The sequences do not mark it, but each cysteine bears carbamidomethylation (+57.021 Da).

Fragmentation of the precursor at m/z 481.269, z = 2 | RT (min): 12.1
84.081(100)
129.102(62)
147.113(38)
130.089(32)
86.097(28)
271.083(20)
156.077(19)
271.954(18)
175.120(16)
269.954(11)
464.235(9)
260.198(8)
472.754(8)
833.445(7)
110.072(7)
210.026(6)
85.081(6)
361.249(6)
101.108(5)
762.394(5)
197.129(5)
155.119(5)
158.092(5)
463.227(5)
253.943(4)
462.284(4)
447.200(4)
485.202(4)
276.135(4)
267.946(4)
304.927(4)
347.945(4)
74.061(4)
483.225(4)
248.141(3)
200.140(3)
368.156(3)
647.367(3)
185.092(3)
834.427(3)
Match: KADNATTIK, 99%
Modifications: none
Intensity explained: 65%
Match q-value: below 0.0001
Taxon: Streptococcus pneumoniae
Measured neutral mass: 960.523 Da
Order taken from the database: N4-A5
Annotation: 84.081 is Imm-K-17; 129.102 is y1-18; 147.113 is y1; 130.089 is y1-17; 86.097 is Imm-L/I; 260.198 is y2; 472.754 is prec-17^2; 833.445 is y8; 361.249 is y3; 101.108 is a1; 762.394 is y7; 462.284 is y4; 74.061 is Imm-T; 483.225 is b5-17; 200.140 is b2; 647.367 is y6

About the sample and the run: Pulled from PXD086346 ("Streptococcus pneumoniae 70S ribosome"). The sample comes from Streptococcus pneumoniae TIGR4. Recorded for this sample: strain: TIGR4; material: purified 70S ribosome; genotype: wild type; extract: in-gel trypsin digest, three gel slices. Proteins were digested with trypsin. The instrument was Q Exactive HF.